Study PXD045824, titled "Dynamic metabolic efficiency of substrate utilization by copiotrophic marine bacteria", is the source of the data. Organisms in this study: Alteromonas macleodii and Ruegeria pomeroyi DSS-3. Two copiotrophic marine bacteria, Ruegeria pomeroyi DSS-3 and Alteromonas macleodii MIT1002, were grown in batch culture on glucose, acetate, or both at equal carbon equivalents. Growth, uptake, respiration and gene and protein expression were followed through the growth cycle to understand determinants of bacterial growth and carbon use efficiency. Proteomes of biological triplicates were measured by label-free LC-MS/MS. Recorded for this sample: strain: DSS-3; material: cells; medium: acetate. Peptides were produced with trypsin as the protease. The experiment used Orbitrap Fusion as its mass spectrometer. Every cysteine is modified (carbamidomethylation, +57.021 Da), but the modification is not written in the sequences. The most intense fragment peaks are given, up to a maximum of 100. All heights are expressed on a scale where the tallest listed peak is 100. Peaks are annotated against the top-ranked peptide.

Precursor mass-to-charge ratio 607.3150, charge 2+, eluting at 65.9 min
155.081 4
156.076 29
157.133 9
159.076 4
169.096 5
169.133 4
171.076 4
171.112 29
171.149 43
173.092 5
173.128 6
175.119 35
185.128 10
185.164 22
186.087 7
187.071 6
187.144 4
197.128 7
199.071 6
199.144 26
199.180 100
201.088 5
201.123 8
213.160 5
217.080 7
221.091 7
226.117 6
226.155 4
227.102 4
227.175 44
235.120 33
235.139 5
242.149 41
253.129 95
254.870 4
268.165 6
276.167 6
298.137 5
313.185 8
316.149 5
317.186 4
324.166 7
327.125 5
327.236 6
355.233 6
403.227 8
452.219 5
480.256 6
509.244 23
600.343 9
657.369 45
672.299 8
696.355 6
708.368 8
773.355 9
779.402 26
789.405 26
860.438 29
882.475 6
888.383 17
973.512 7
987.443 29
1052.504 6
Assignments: y1+ +H (156.076) | y2+ +P (253.129) | y3+ +A (324.166) | y5+ +GA (452.219) | y6+ +G (509.244) | y7+ +Y (672.299) | y8+ +T (773.355) | y9+ +D (888.383) | y10+ +V (987.443) | b2+ +II (227.175) | y2-H2O+ (235.120) | a2+ (199.180) | int. GGA (186.087) | int. VDT-H2O (298.137) | int. VDT (316.149)
Top hit: IIVDTYGGAAPH
Confidence in the match: very high
PTMs: none
Calculated monoisotopic mass: 1212.6139 Da
Precursor error: +1.3 ppm
Intensity explained: 43%
Backbone bonds with an ion: 9 of 11
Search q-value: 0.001
Protein: S-adenosylmethionine synthase (metK, Q5LLL2)
Taxon: Ruegeria pomeroyi
Order not shown by the fragments: G8-A9